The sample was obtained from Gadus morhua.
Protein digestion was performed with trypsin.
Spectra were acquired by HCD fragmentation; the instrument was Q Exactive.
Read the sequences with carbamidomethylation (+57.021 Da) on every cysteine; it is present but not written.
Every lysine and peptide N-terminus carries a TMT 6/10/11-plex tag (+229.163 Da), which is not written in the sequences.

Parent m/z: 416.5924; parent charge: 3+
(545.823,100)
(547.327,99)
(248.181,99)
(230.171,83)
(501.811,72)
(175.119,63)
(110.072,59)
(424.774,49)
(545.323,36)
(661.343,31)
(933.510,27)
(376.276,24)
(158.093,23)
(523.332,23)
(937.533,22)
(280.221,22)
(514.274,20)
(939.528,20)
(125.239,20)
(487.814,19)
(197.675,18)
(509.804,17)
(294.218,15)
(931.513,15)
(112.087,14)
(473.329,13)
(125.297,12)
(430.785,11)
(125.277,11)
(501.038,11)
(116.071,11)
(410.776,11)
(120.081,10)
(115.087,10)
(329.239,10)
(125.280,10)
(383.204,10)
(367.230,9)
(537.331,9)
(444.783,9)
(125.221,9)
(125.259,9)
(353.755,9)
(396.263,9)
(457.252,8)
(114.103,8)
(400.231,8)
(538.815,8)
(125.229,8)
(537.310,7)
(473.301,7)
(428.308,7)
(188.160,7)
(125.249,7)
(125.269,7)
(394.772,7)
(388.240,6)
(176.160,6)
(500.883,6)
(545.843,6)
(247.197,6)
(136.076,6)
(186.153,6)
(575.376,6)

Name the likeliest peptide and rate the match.
KFGGPGAR 99%

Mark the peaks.
112.087  imm R-17
120.081  imm F
158.093  y1-17
175.119  y1
230.171  tag ion
294.218  b1^2
383.204  y4-17
396.263  b3^2
400.231  y4
424.774  b4^2
457.252  y5
473.301  b5^2
501.811  b6^2
514.274  y6
537.331  b7^2
661.343  y7

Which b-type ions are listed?
b1, b3, b4, b5, b6 and b7.

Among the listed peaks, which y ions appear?
y1, y4, y5, y6 and y7.

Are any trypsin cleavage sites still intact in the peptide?
Cleavage was missed after K1, for a total of 1.

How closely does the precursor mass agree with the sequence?
The calculated m/z equals 416.5923; accordingly, the error equals +0.1 ppm.